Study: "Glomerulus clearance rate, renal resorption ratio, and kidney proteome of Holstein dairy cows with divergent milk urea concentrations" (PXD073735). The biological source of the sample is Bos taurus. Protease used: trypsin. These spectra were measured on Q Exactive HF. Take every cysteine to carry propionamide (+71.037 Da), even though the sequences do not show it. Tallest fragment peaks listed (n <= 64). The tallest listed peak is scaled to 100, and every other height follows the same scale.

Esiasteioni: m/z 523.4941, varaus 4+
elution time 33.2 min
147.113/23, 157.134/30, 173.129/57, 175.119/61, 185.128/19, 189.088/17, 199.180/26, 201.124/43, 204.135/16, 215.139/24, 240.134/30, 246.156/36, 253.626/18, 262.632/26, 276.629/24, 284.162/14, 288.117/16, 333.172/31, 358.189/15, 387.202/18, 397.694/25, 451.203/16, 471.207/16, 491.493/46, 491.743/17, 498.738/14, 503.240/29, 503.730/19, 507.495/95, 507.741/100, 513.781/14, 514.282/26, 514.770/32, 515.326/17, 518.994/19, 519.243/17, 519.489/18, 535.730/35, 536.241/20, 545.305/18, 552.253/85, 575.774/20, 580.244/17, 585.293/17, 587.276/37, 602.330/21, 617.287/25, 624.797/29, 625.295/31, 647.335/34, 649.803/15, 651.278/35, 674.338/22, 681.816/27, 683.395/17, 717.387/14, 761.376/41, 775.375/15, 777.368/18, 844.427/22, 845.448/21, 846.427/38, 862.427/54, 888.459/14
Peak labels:
175.12: y1
451.20: y3
580.24: y4
651.28: y5
575.77: y9^2
552.25: b4
276.63: b4^2
333.17: b5^2
397.69: b6^2
471.21: b7^2
535.73: b8^2
587.28: y5-CH4SO
387.20: a3
507.50: precursor-CH4SO^4
518.99: precursor-H2O^4
507.74: precursor-CH4SO^4+i
519.24: precursor-H2O^4+i
Putative IDs:
  EREHLEM(ox)ELEKAEM(ox)ER, probability 0.99
Mods: oxidation on M7 and oxidation on M14 | Precursor error: +3.1 ppm | Explained intensity: 36% | Observed mass: 2089.947 Da | Order not fixed by the main ion series: E1-H4, L9-K11, M14-E15